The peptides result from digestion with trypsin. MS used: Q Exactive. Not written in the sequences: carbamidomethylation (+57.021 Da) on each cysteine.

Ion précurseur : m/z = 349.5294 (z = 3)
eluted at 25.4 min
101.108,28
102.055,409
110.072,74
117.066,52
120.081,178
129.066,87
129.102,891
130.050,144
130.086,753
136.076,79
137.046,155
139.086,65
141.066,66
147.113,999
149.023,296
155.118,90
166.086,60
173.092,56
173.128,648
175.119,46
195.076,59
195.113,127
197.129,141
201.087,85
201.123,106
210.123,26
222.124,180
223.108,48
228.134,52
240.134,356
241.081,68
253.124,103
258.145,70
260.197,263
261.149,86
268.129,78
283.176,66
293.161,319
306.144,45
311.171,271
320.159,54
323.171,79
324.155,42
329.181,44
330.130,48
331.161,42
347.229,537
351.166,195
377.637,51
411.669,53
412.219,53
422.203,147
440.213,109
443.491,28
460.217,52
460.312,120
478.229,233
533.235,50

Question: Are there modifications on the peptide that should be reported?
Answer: No, there is none to report.

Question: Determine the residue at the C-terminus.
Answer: Lysine, i.e. K.

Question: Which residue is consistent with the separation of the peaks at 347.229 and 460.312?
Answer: With a residue mass of 113.084, leucine or isoleucine (L/I) matches the gap of 113.083.

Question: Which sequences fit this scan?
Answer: EKAEELSLK, probability 99%

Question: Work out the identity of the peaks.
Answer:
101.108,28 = Imm-K
102.055,409 = a1
110.072,74 = ?
117.066,52 = ?
120.081,178 = ?
129.066,87 = ?
129.102,891 = y1-H2O
130.050,144 = ?
130.086,753 = y1-NH3
136.076,79 = ?
137.046,155 = ?
139.086,65 = ?
141.066,66 = ?
147.113,999 = y1
149.023,296 = ?
155.118,90 = ?
166.086,60 = ?
173.092,56 = internal AE-CO
173.128,648 = internal LS-CO
175.119,46 = ?
195.076,59 = ?
195.113,127 = ?
197.129,141 = ?
201.087,85 = internal AE
201.123,106 = internal LS
210.123,26 = ?
222.124,180 = ?
223.108,48 = ?
228.134,52 = ?
240.134,356 = b2-H2O
241.081,68 = ?
253.124,103 = ?
258.145,70 = b2
260.197,263 = y2
261.149,86 = ?
268.129,78 = ?
283.176,66 = ?
293.161,319 = ?
306.144,45 = ?
311.171,271 = b3-H2O
320.159,54 = ?
323.171,79 = ?
324.155,42 = ?
329.181,44 = b3
330.130,48 = internal AEE
331.161,42 = ?
347.229,537 = y3
351.166,195 = ?
377.637,51 = ?
411.669,53 = ?
412.219,53 = ?
422.203,147 = ?
440.213,109 = b4-H2O
443.491,28 = ?
460.217,52 = ?
460.312,120 = y4
478.229,233 = ?
533.235,50 = ?

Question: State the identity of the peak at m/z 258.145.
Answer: Ion: b2. m/z: 258.145. Corresponds to the first 2 residues (EK), charge 1+.

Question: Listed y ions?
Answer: y1, y2, y3 and y4.

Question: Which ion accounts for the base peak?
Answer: Assignment for m/z 147.113: y1, i.e. the last residue (K), charge 1+.